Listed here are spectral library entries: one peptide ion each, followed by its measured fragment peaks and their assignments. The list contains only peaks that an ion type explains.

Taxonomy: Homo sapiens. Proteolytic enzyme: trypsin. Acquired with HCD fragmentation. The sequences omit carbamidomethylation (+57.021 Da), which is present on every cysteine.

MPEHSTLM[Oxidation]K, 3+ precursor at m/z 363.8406
[110.07,50%] Imm-H
[129.10,51%] y1-H2O+
[130.09,22%] y1-NH3+
[147.11,37%] y1+
[199.11,63%] internal PE-CO
[209.09,7%] internal PE-H2O
[225.10,8%] internal HS
[227.10,43%] internal PE
[230.15,18%] y2-CH4SO+
[249.10,14%] internal EH-H2O
[267.11,17%] internal EH
[276.14,7%] y2-H2O+
[294.15,30%] y2+
[320.16,10%] y8+++
[320.50,12%] y8+++ isotope
[334.69,28%] y6-CH4SO++
[343.24,7%] y3-CH4SO+
[357.68,13%] y6-H2O++
[366.69,54%] y6++
[390.21,10%] y3-NH3+
[407.24,13%] y3+
[422.21,20%] y7-H2O++
[431.21,9%] y7++
[439.23,21%] internal HSTL
[444.28,10%] y4-CH4SO+
[447.74,80%] y8-CH4SO++
[470.73,27%] y8-H2O++
[479.74,100%] y8++
[508.28,14%] y4+
[531.31,33%] y5-CH4SO+
[552.24,9%] internal PEHST
[595.31,46%] y5+
[665.33,16%] internal PEHSTL
[668.37,41%] y6-CH4SO+
[714.36,10%] y6-H2O+
[732.37,56%] y6+
[797.42,17%] y7-CH4SO+
[861.41,14%] y7+
Probability correct: 0.99